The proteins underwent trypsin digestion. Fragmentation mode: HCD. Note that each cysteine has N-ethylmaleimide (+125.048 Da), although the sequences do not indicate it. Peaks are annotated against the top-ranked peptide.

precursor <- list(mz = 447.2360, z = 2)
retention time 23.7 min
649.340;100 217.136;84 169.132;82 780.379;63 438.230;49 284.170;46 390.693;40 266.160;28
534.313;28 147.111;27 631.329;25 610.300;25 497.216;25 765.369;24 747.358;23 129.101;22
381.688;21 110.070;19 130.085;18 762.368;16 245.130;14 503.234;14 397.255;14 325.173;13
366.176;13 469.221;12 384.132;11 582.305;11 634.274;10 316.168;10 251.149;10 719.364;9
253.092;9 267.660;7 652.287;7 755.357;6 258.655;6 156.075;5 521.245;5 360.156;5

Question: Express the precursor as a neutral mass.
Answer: Using (m/z − 1.00728) × 2, the mass is 892.457 Da.

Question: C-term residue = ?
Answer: Lysine (K).

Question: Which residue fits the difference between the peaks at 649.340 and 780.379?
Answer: The residue matching the gap of 131.039 is methionine (M), residue mass 131.040.

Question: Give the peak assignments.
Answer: 147.11 y1 +K | 284.17 y2 +H | 397.26 y3 +I | 534.31 y4 +H | 267.66 y4 2+ | 649.34 y5 +D | 325.17 y5 2+ | 780.38 y6 +M | 390.69 y6 2+ | 245.13 b2 +LM | 360.16 b3 +D | 497.22 b4 +H | 610.30 b5 +I | 747.36 b6 +H | 129.10 y1-H2O | 130.09 y1-NH3 | 266.16 y2-H2O | 631.33 y5-H2O | 316.17 y5-H2O 2+ | 762.37 y6-H2O | 381.69 y6-H2O 2+ | 217.14 a2 | 469.22 a4 | 582.31 a5 | 719.36 a6 | 438.23 precursor-H2O 2+ | 251.15 internal HI | 253.09 internal DH | 366.18 internal DHI | 384.13 internal MDH | 503.23 internal DHIH | 110.07 H immonium

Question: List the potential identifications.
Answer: LMDHIHK (confidence 0.99)

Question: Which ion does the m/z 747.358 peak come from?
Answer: mz=747.358; ion=b6; description=the first 6 residues (LMDHIH), charge 1+

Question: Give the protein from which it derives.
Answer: 60S ribosomal protein l19 (Rt10032_c01g0106, A0A511K6X1, Rhodotorula toruloides), residues 145 to 151; it is shared, with other genes numbering 2.